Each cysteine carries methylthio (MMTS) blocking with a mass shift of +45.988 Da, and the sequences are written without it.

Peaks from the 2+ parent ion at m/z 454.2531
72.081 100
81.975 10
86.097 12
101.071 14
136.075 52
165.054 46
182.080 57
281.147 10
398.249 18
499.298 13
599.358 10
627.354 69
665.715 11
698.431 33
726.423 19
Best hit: RLQTQVY, probability 98%
Modified residues: none
Formula: C40H66N12O12
Calculated mass: 906.4923 Da
Backbone bonds with an ion: 4 of 6
Observed mass: 906.492 Da
Residues whose order the peaks leave open: R1-Q3
What each peak is: y1+ (182.080) | y2+ (281.147) | b3+ (398.249) | b4+ (499.298) | b5+ (627.354) | b6+ (726.423) | a5+ (599.358) | a6+ (698.431) | immonium V (72.081) | immonium L/I (86.097) | immonium Q (101.071) | immonium Y (136.075)

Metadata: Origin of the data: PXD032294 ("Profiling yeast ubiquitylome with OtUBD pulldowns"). The sample was taken from Saccharomyces cerevisiae. Experimental condition: material: whole cell lysate, affinity pulldown eluate; medium: YPD; time: mid-exponential phase. Cleaved with trypsin. Mass spectrometer used: Q Exactive.